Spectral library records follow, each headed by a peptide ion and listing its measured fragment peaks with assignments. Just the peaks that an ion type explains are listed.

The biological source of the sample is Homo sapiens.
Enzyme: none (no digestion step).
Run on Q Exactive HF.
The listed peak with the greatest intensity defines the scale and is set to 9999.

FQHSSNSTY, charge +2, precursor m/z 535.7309
87.056 / 849 "Imm-N"
110.072 / 3042 "Imm-H"
120.081 / 2350 "Imm-F"
136.076 / 9999 "Imm-Y"
182.082 / 7881 "y1"
276.135 / 1009 "b2"
283.129 / 3226 "y2"
385.666 / 809 "b7-H2O++"
413.193 / 1825 "b3"
426.174 / 1147 "internal-HSSN"
500.227 / 1084 "b4"
683.291 / 848 "b6-H2O"
701.301 / 2943 "b6"
770.324 / 2912 "b7-H2O"
788.331 / 2018 "b7"
871.367 / 1003 "b8-H2O"
Chance of being right: 99%

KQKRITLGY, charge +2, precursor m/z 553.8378
84.081 / 1199 "Imm-K-NH3"
86.097 / 502 "Imm-L/I"
101.072 / 140 "Imm-Q"
136.076 / 542 "Imm-Y"
182.082 / 709 "y1"
239.103 / 384 "y2"
239.150 / 176 "b2-H2O"
240.135 / 197 "b2-NH3"
426.277 / 180 "b7-NH3++"
489.790 / 233 "y8++"
544.833 / 181 "p-H2O++"
722.418 / 177 "y6"
850.514 / 790 "y7"
868.571 / 1017 "b7"
925.592 / 938 "b8"
978.572 / 843 "y8"
1106.669 / 9999 "p"
Chance of being right: 99%

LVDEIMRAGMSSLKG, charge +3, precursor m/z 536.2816
185.165 / 4191 "a2"
187.108 / 265 "y2-NH3"
204.134 / 1123 "y2"
213.161 / 1016 "b2"
217.083 / 199 "internal-DE-CO"
225.123 / 276 "internal-EI-H2O"
242.186 / 240 "internal-LK"
243.134 / 537 "internal-EI"
245.077 / 364 "internal-DE"
328.189 / 218 "b3"
519.261 / 248 "y10++"
575.809 / 435 "y11++"
688.834 / 299 "y13-H2O++"
750.388 / 299 "y8"
1279.649 / 1230 "y12"
1290.609 / 333 "b12"
1394.677 / 9999 "y13"
1493.747 / 3078 "y14"
Chance of being right: 99%

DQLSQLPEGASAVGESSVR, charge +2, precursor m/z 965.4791
216.098 / 569 "a2"
226.083 / 357 "b2-H2O"
227.066 / 463 "b2-NH3"
244.093 / 2484 "b2"
329.182 / 613 "a3"
357.177 / 1577 "b3"
426.199 / 273 "b4-H2O"
442.265 / 362 "internal-LSQL"
444.207 / 577 "b4"
448.253 / 302 "y4"
554.256 / 698 "b5-H2O"
634.314 / 1301 "y6"
667.341 / 547 "b6-H2O"
685.356 / 1754 "b6"
733.380 / 551 "y7"
891.451 / 471 "y9"
962.493 / 326 "y10"
1245.607 / 9999 "y13"
1358.676 / 477 "y14"
Chance of being right: 99%